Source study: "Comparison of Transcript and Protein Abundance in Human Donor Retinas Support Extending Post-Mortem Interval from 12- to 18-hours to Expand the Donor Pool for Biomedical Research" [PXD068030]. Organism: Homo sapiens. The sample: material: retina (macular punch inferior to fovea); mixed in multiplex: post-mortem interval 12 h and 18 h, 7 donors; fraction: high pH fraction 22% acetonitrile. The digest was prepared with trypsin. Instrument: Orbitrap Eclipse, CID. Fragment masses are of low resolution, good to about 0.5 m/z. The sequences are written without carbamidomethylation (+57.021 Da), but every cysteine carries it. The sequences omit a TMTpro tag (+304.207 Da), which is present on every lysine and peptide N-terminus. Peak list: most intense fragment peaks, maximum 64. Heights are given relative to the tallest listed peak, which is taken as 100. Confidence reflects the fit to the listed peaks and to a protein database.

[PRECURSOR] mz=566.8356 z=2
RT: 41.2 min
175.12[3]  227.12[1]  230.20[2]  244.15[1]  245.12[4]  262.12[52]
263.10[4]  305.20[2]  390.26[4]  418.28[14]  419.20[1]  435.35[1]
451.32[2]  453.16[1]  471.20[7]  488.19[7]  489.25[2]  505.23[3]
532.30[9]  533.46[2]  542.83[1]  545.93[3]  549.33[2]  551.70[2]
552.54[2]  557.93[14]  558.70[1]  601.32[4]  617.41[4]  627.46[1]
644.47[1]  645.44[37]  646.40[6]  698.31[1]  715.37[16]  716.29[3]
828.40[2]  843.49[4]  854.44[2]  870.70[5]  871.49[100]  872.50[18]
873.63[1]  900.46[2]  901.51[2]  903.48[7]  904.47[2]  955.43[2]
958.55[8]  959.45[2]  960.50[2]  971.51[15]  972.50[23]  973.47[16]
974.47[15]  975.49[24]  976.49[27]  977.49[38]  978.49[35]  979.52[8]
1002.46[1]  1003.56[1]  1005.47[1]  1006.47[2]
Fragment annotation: 175.12 (y1 +R), 262.12 (y2 +S), 488.19 (y4 +PE), 601.32 (y5 +L), 715.37 (y6 +N), 418.28 (b1 +I), 532.30 (b2 +N), 645.44 (b3 +L), 871.49 (b5 +PE), 958.55 (b6 +S), 245.12 (y2-NH3), 471.20 (y4-NH3), 390.26 (a1), 617.41 (a3), 843.49 (a5), 557.93 (parent-H2O 2+), 419.20 (b1 M+1), 489.25 (y4 M+1), 533.46 (b2 M+1), 646.40 (b3 M+1), 716.29 (y6 M+1), 872.50 (b5 M+1), 959.45 (b6 M+1)
Proposed peptide: INLPESR
Chance of being right: 95%
Mods: only the fixed ones | Error: -0.5 ppm | Intensity explained: 54% | Cleavages seen: 5 of 6 | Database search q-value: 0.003 | Order not shown by the fragments: P4-E5